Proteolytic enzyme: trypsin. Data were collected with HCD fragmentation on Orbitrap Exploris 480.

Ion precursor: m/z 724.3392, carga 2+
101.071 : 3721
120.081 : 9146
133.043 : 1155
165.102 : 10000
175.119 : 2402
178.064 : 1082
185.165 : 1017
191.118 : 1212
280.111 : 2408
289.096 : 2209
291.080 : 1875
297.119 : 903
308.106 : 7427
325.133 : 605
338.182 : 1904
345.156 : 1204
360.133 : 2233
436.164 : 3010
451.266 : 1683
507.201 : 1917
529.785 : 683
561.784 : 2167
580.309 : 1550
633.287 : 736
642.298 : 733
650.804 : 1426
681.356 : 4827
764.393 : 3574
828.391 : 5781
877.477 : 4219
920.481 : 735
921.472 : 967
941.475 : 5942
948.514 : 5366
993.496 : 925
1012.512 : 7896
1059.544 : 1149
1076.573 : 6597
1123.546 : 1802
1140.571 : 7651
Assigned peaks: Q immonium at 101.071; F immonium at 120.081; C(cam) immonium at 133.043; y1 at 175.119; a2 at 280.111; int C(+57.02)Q at 289.096; b2 at 308.106; y2 at 338.182; int C(+57.02)QA at 360.133; b3 at 436.164; y3 at 451.266; b4 at 507.201; y9-18(2+) at 561.784; y4 at 580.309; y10(2+) at 650.804; y5 at 681.356; y6-64 at 764.393; y6 at 828.391; y7-64 at 877.477; y7 at 941.475; y8-64 at 948.514; y8 at 1012.512; y9-64 at 1076.573; y9-17 at 1123.546; y9 at 1140.571
What it could be:
1) FC(+57.02)QALM(+15.99)TELYR | 99%
Error: +0.2 ppm; Bonds covered: 10 of 10; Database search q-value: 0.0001; Precursor neutral mass: 1446.664 Da; Stretches of unproven order: none